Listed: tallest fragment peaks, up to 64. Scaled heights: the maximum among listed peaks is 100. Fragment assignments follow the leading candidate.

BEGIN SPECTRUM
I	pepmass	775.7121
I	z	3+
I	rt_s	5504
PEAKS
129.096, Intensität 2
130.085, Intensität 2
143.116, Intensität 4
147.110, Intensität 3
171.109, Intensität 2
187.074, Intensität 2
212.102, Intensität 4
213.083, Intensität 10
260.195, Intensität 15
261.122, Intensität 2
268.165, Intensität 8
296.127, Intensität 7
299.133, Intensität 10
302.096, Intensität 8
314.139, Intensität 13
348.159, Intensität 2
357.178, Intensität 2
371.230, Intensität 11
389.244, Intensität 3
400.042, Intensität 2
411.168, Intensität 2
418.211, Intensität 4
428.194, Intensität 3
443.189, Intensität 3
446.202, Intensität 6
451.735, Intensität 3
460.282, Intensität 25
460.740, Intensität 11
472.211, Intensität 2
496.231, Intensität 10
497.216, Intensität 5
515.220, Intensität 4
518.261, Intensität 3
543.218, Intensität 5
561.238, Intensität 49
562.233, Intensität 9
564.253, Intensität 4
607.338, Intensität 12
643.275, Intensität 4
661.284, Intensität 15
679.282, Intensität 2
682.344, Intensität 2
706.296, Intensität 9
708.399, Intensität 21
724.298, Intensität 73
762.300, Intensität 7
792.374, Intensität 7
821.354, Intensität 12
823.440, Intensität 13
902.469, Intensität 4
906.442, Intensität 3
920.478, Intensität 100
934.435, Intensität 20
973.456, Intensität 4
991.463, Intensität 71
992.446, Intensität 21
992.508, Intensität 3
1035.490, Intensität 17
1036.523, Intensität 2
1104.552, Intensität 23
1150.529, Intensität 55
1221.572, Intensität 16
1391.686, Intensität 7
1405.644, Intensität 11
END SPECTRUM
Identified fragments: 147.110 y1 +K, 260.195 y2 +L, 389.244 y3 +E, 460.282 y4 +A, 607.338 y5 +F, 708.399 y6 +T, 823.440 y7 +D, 920.478 y8 +P, 460.740 y8++, 1035.490 y9 +D, 518.261 y9++, 1150.529 y10 +D, 1221.572 y11 +A, 1391.686 y13 +GL, 261.122 b2 +YP, 724.298 b7, 821.354 b8 +P, 934.435 b9 +L, 991.463 b10 +G, 1104.552 b11 +L, 1405.644 b14 +ADD, 130.085 y1-NH3, 371.230 y3-H2O, 902.469 y8-H2O, 451.735 y8-H2O++, 706.296 b7-H2O, 973.456 b10-H2O, 906.442 a9, 187.074 internal AD, 268.165 internal PLG, 296.127 internal PDT-H2O, 314.139 internal PDT, 348.159 internal FAE, 357.178 internal GLAD, 561.238 internal PGGSFD, 661.284 internal PDTFAE
First choice: YPGGSFDPLGLADDPDTFAELK, 0.95
Calculated mass: 2324.0849 Da
Precursor error: +12.7 ppm
Backbone bonds with an ion: 16 of 21
Protein: Chlorophyll a-b binding protein, chloroplastic (LhcII-4, Q93VE0)
Protein positions: 181-202
Taxon: Chlamydomonas reinhardtii
Peptide ends: one end was not made by the enzyme
Residues whose order the peaks leave open: Y1-P2, G3-D7

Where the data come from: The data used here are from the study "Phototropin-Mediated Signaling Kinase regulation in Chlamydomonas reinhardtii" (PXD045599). Sample origin: Chlamydomonas reinhardtii. Peptides were produced with trypsin as the protease. What were the spectra measured on? TripleTOF 5600.